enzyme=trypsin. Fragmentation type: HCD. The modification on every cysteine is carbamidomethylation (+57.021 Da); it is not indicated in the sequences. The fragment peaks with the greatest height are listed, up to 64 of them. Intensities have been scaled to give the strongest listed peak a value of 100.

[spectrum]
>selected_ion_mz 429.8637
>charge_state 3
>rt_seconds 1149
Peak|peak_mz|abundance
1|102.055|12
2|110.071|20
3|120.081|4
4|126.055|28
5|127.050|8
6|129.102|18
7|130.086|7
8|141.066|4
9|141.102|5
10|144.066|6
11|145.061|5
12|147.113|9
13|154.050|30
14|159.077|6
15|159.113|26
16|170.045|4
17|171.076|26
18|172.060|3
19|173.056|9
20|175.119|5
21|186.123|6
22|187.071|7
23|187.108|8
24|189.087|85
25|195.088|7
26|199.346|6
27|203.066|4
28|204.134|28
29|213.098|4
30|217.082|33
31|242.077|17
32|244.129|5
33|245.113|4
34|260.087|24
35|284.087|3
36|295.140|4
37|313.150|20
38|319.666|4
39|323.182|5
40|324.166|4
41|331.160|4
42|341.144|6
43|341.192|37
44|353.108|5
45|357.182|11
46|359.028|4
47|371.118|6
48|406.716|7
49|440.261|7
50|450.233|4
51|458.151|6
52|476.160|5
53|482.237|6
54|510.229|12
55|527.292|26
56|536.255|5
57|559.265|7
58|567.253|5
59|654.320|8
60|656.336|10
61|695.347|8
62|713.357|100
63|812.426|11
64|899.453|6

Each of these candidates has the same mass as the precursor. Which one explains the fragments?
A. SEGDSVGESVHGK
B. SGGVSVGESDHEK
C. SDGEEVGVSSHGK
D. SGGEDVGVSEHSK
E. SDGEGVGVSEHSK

Answer: A
Matches among the b and y ions: 15 for A, 2 for B, 7 for C, 2 for D and 5 for E.

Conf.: very strong, 99%
Fragment annotation: 102.055 [imm E], 110.071 [imm H], 129.102 [y1-H2O], 130.086 [y1-NH3], 145.061 [internal GD-CO], 147.113 [y1], 159.077 [internal EG-CO], 173.056 [internal GD], 186.123 [y2-H2O], 187.071 [internal EG], 187.108 [y2-NH3], 189.087 [a2], 195.088 [internal HG], 203.066 [internal DS], 204.134 [y2], 217.082 [b2], 242.077 [internal GDS-H2O], 244.129 [internal SVG], 260.087 [internal GDS], 319.666 [y6-H2O++], 323.182 [y3-H2O], 324.166 [y3-NH3], 341.192 [y3], 357.182 [y7++], 371.118 [b4-H2O], 406.716 [y8++], 440.261 [y4], 450.233 [y9++], 458.151 [b5-H2O], 476.160 [b5], 527.292 [y5], 536.255 [y11++], 656.336 [y6], 695.347 [y7-H2O], 713.357 [y7], 812.426 [y8], 899.453 [y9]